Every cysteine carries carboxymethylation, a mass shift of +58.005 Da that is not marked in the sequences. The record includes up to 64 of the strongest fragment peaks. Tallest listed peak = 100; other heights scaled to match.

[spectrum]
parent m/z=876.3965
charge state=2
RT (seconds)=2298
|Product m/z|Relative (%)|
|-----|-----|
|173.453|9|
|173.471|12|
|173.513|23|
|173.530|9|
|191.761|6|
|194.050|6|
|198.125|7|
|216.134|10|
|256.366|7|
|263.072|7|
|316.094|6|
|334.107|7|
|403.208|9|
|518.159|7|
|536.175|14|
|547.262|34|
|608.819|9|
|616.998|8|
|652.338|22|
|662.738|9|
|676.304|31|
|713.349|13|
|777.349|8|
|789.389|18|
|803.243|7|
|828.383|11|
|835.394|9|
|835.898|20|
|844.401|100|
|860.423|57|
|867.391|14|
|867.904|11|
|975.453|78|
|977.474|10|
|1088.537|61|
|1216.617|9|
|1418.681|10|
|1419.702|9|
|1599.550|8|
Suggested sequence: [+27.9949]-M[+15.9949]SADSKIDALEGSNNR
Conf.: toss-up
Lower-ranked matches: M[+15.9949]S[+27.9949]ADSKIDALEGSNNR [long shot]
Protein match: Paramyosin (MEDL_24660, A0A8S3RM96); Residues: 169-184
Interpreted peaks for the leading candidate: 403.208 (y3); 547.262 (y5); 676.304 (y6); 789.389 (y7); 860.423 (y8); 975.453 (y9); 1088.537 (y10); 1216.617 (y11); 608.819 (y11(2+)); 652.338 (y12(2+)); 1418.681 (y13); 263.072 (b2); 334.107 (b3); 536.175 (b5); 777.349 (b7); 316.094 (b3-H2O); 518.159 (b5-H2O); 713.349 (b7-CH4SO); 828.383 (b8-CH4SO); 844.401 (prec-CH4SO(2+)); 867.391 (prec-H2O(2+)); 198.125 (int(SK-H2O)); 216.134 (int(SK))

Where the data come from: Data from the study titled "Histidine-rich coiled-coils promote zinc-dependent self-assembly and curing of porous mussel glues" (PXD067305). The origin of the sample is Mytilus edulis. The digesting enzyme was trypsin. Spectra were acquired on Orbitrap Fusion.